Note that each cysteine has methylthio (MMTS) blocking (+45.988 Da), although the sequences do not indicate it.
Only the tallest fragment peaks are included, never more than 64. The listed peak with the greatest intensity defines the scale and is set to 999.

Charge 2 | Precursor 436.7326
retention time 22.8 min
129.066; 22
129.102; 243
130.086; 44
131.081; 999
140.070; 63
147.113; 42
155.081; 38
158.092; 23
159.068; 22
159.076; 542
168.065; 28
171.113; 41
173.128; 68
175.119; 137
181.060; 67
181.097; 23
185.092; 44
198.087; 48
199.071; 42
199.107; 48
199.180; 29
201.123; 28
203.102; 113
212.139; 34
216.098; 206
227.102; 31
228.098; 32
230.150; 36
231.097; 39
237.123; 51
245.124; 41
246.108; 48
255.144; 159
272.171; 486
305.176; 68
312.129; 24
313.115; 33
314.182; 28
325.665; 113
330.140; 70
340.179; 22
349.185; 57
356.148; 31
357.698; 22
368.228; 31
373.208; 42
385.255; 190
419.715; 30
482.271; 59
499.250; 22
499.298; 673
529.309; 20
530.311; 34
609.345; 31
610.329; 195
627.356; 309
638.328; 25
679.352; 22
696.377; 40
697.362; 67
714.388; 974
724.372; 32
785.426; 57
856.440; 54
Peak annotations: a2 = 131.08, y6 = 714.39, y4 = 499.30, b2 = 159.08, y2 = 272.17, y5 = 627.36, internal SQ = 216.10, y5-NH3 = 610.33, y3 = 385.26, y2-NH3 = 255.14, y1 = 175.12, internal SQN = 330.14, y6-NH3 = 697.36, y4-NH3 = 482.27, y7 = 785.43, y6-NH3²⁺ = 349.19, b3 = 246.11, internal SQ-H2O = 198.09, y6-H2O = 696.38, b3-H2O = 228.10, y3-NH3 = 368.23, y5²⁺ = 314.18, internal SQN-H2O = 312.13, y1-NH3 = 158.09, y6²⁺ = 357.70
Plausible peptides:
#1 SASQNLPR, firm
PTMs: none | Chemical formula: C35H61N13O13 | Error: -0.6 ppm | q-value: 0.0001 | Neutral mass: 871.451 Da | Order not shown by the fragments: none

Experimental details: The sample comes from Marchantia polymorpha. The proteins underwent trypsin digestion. Which instrument and fragmentation? Orbitrap Exploris 480 and HCD.